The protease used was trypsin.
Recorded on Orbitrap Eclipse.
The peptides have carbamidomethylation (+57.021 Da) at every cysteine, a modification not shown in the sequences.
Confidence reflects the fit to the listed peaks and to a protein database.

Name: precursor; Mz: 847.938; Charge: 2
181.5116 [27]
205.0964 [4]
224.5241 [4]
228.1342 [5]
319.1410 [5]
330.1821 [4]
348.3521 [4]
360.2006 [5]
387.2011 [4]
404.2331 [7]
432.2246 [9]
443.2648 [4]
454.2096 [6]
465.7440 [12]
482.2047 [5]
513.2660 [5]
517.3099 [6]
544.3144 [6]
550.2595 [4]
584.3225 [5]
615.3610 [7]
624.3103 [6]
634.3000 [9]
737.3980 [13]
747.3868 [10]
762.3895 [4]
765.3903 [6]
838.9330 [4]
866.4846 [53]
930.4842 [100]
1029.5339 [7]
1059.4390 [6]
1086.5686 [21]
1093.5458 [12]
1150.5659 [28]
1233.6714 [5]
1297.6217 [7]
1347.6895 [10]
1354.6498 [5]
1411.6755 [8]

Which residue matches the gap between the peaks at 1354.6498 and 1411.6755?
The residue matching the gap of 57.0257 is glycine (G), residue mass 57.0215.

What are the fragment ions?
360.2006 -> y3 +NAR; 544.3144 -> y5 +AI; 615.3610 -> y6 +A; 762.3895 -> y7 +M[Oxidation]; 930.4842 -> y9 +PA; 465.7440 -> y9²⁺; 1093.5458 -> y10 +Y; 1150.5659 -> y11 +G; 1297.6217 -> y12 +F; 1354.6498 -> y13 +G; 1411.6755 -> y14 +G; 765.3903 -> b8; 866.4846 -> y9-CH4SO; 1086.5686 -> y11-CH4SO; 584.3225 -> b7-H2O; 747.3868 -> b8-H2O; 737.3980 -> a8; 838.9330 -> prec-H2O²⁺; 205.0964 -> internal GF; 228.1342 -> internal IN; 319.1410 -> internal GGFG

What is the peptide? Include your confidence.
LGIGGFGYPAM[Oxidation]AAINAR
Reliability: firm, 99%